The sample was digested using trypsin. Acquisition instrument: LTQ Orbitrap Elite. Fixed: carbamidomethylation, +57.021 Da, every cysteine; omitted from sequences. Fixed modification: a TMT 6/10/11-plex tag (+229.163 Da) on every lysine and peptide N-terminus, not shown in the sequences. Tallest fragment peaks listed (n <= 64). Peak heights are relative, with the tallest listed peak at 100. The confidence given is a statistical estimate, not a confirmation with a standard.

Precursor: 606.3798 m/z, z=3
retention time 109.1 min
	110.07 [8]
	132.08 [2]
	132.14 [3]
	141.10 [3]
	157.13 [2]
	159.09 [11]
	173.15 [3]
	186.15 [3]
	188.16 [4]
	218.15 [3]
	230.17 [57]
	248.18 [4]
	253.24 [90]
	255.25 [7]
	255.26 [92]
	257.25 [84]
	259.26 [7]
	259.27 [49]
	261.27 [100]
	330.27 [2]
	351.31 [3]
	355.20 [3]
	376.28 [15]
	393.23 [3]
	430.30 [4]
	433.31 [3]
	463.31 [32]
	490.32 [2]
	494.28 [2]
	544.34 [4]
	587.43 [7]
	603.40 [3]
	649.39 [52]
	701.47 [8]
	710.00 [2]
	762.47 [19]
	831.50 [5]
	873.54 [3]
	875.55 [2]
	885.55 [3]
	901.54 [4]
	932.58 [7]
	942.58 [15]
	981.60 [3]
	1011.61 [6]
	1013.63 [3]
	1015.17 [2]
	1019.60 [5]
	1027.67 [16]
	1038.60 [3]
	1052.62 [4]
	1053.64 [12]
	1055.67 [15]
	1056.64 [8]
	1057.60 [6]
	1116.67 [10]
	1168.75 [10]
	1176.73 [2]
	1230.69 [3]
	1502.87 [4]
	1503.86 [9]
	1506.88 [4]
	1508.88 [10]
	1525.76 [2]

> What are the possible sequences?
#1 KNPSGIIWSK - firm, 99%

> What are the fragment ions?
cleaved tag: 230.17
y3: 649.39
y2: 463.31
y4: 762.47
a6: 1027.67
b5: 942.58
b6: 1055.67
y1: 376.28
imm(W): 159.09
y8: 1116.67
b7: 1168.75
b2: 701.47
b1: 587.43
y6: 932.58
y7: 1019.60
b4: 885.55
y9: 1230.69
internal PSGI: 355.20
y5: 875.55

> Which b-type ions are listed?
b1, b2, b4, b5, b6 and b7.